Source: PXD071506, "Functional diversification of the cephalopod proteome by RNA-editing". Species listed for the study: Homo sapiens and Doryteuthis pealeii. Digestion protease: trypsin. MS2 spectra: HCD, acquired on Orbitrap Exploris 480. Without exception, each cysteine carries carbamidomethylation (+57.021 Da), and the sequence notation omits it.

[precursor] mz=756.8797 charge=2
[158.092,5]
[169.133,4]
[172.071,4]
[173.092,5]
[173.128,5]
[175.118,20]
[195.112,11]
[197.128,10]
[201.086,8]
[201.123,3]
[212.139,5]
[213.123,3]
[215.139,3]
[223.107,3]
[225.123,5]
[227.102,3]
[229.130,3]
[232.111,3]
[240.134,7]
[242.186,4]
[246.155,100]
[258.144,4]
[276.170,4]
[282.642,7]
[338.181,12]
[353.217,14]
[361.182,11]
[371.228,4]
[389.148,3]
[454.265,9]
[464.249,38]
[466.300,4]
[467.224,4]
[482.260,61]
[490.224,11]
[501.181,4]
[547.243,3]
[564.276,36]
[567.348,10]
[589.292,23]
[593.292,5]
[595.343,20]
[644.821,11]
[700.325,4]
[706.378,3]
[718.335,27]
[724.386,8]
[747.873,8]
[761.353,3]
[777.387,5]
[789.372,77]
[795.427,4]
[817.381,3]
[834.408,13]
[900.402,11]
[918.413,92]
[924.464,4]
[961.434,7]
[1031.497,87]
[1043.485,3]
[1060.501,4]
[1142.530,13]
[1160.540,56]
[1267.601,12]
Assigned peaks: 175.118 -> y1; 246.155 -> y2; 361.182 -> y3; 490.224 -> y4; 589.292 -> y5; 718.335 -> y6; 789.372 -> y7; 918.413 -> y8; 1031.497 -> y9; 1160.540 -> y10; 644.821 -> y11++; 225.123 -> b2; 353.217 -> b3; 482.260 -> b4; 595.343 -> b5; 724.386 -> b6; 795.427 -> b7; 924.464 -> b8; 1267.601 -> b11; 158.092 -> y1-NH3; 229.130 -> y2-NH3; 700.325 -> y6-H2O; 900.402 -> y8-H2O; 1142.530 -> y10-H2O; 464.249 -> b4-H2O; 706.378 -> b6-H2O; 197.128 -> a2; 454.265 -> a4; 567.348 -> a5; 747.873 -> parent-H2O++; 173.092 -> int. EA-CO; 201.086 -> int. EA; 240.134 -> int. KE-H2O; 242.186 -> int. LK; 258.144 -> int. KE; 371.228 -> int. LKE
Candidate: [Gln->pyro-Glu]-QLKELEAEVEDAR [99%]
Modified residues: cyclisation to pyroglutamate on the N-terminus
Calculated monoisotopic mass: 1511.7468 Da
Precursor error: -1.3 ppm
Intensity explained: 82%
Cleavages seen: 11 of 12
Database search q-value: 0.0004
Stretches of unproven order: Q1-L2